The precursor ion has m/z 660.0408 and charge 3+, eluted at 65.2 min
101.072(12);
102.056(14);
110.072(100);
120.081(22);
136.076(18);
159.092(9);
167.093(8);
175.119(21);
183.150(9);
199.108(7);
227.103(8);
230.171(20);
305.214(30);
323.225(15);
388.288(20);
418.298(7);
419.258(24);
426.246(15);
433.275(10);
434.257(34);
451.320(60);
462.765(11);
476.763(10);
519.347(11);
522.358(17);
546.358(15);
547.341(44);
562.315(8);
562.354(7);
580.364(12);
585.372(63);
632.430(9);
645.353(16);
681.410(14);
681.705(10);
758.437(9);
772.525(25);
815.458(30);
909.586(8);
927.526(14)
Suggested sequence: [+304.2071]-NPELGHVLNDPSILR
Chance of being right: 99%
Elemental formula: C81[13C]7H145N23[15N]2O26
Calculated mass: 1977.0968 Da
Explained intensity: 41%
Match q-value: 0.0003
Order taken from the database: P2-E3, L8-D10, P11-L14
Ion assignments:
* 175.12 = y1+ +R
* 585.37 = y5+
* 927.53 = y8+ +LND
* 419.26 = b1+ +[+304.2071]-N
* 645.35 = b3+ +PE
* 758.44 = b4+ +L
* 815.46 = b5+ +G
* 476.76 = b6++ +H
* 102.06 = Imm-E
* 110.07 = Imm-H
* 305.21 = whole tag

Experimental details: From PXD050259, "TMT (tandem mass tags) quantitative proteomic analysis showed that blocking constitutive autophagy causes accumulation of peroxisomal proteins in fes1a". The material is from Arabidopsis thaliana. Conditions of this sample: material: seedlings; medium: MS solid medium. For digestion, trypsin was used. These are HCD spectra acquired on Q Exactive HF.